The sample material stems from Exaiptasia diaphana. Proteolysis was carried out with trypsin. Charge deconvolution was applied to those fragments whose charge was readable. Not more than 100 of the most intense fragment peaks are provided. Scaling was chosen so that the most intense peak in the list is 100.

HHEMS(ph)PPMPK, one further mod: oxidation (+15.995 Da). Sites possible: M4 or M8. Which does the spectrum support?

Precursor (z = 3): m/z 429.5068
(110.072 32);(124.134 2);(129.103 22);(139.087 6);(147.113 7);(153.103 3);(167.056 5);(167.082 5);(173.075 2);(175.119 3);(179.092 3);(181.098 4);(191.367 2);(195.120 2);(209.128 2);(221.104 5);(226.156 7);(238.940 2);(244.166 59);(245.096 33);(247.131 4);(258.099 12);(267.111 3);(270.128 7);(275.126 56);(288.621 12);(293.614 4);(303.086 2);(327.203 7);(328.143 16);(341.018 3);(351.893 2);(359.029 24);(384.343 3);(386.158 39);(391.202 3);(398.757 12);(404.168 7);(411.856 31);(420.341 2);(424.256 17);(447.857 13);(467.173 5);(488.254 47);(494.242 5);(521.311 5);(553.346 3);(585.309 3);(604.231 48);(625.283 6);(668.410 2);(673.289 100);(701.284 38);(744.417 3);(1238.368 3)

The location is M8: HHEMS(ph)PPM(ox)PK. When tested against y3 at 391.202, y4 at 488.254 and y5 at 585.309, the placement at M8 holds and the placement at M4 does not.

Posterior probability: 99%
What each peak is:
244.166	y2
275.126	b2
604.231	b5-H3PO4
488.254	y4
386.158	b3-H2O
701.284	b6-H3PO4
245.096	int. PM(ox)
110.072	Imm-H
129.103	y1-H2O
424.256	y4-CH4SO
147.113	y1
404.168	b3
327.203	y3-CH4SO
226.156	y2-H2O
521.311	y5-CH4SO
247.131	a2
391.202	y3
585.309	y5
267.111	int. HE